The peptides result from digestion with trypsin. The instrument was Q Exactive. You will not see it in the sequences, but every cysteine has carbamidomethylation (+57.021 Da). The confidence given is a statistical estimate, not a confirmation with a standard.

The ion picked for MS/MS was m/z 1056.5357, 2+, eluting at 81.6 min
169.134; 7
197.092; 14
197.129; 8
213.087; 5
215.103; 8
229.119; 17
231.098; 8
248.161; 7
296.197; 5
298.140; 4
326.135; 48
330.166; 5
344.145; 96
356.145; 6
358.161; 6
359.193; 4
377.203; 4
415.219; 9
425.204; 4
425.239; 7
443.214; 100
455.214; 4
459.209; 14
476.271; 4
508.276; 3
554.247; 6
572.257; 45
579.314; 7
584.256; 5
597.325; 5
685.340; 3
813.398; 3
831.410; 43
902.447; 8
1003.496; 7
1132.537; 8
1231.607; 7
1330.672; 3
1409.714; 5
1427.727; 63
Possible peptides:
* [Acetyl]-ATEVEIPVVETAPEEVETK: 99%
Mods: acetylation on the N-terminus; Formula: C92H150N20O36; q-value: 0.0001; Precursor neutral mass: 2111.057 Da; Order not fixed by the main ion series: A1-T2, P13-E15, T18-K19
Peak labels: 169.134 (internal-PV-CO), 197.092 (b2-H2O), 197.129 (internal-PV), 213.087 (internal-TE-H2O), 215.103 (b2), 229.119 (internal-EV), 231.098 (internal-TE), 248.161 (y2), 296.197 (internal-PVV), 298.140 (internal-APE), 326.135 (b3-H2O), 330.166 (internal-TEV), 344.145 (b3), 356.145 (internal-PEE), 358.161 (internal-EVE), 359.193 (y3-H2O), 377.203 (y3), 415.219 (a4), 425.204 (b4-H2O), 425.239 (internal-PVVE), 443.214 (b4), 455.214 (internal-PEEV), 459.209 (internal-TEVE), 476.271 (y4), 554.247 (b5-H2O), 572.257 (b5), 584.256 (internal-PEEVE), 597.325 (internal-PVVETA), 685.340 (b6), 813.398 (y7-H2O), 831.410 (y7), 902.447 (y8), 1003.496 (y9), 1132.537 (y10), 1231.607 (y11), 1330.672 (y12), 1409.714 (y13-H2O), 1427.727 (y13)